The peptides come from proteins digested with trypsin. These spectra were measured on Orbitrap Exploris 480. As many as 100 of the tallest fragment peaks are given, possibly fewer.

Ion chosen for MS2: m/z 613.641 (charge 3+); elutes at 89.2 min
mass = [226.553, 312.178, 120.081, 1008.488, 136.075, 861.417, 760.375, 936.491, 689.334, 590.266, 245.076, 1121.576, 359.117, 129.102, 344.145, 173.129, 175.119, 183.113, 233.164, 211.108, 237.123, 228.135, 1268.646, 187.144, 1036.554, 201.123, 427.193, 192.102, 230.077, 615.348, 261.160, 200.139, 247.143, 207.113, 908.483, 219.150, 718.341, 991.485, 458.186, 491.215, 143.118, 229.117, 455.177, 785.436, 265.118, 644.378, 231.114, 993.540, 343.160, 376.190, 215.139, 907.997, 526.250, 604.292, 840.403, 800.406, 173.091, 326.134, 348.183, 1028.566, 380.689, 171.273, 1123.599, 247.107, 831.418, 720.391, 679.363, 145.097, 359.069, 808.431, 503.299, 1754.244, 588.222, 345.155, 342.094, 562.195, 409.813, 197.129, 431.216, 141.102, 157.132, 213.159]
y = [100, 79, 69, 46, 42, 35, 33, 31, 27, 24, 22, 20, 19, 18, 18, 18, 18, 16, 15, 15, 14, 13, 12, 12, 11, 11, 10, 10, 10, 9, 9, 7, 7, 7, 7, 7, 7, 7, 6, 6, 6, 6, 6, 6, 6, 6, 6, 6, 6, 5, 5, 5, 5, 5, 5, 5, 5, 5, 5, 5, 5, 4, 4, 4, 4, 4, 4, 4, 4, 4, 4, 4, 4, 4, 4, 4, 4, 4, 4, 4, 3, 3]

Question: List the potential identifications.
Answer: LNDEVFLFTAVYDHR
Chance of being right: 0.99
Runners-up: none

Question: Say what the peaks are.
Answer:
  175.119 y1
  312.178 y2
  590.266 y4
  689.334 y5
  760.375 y6
  380.689 y6^2
  861.417 y7
  431.216 y7^2
  1008.488 y8
  1121.576 y9
  1268.646 y10
  228.135 b2
  343.160 b3
  718.341 b6
  831.418 b7
  211.108 b2-17
  326.134 b3-17
  455.177 b4-17
  200.139 a2
  145.097 internal TA-28
  173.091 internal TA
  201.123 internal EV-28
  219.150 internal VF-28
  229.117 internal EV
  230.077 internal ND
  233.164 internal FL-28
  245.076 internal DE
  247.143 internal VF
  261.160 internal FL
  344.145 internal DEV
  359.117 internal NDE
  376.190 internal EVF
  458.186 internal NDEV
  491.215 internal DEVF
  120.081 immonium F
  136.075 immonium Y

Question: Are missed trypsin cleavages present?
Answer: No missed cleavages.

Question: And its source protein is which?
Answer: S9 family peptidase (CBS1_05300, A0ABX5QRZ7), residues 124 to 138.

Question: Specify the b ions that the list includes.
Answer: b2, b3, b6 and b7.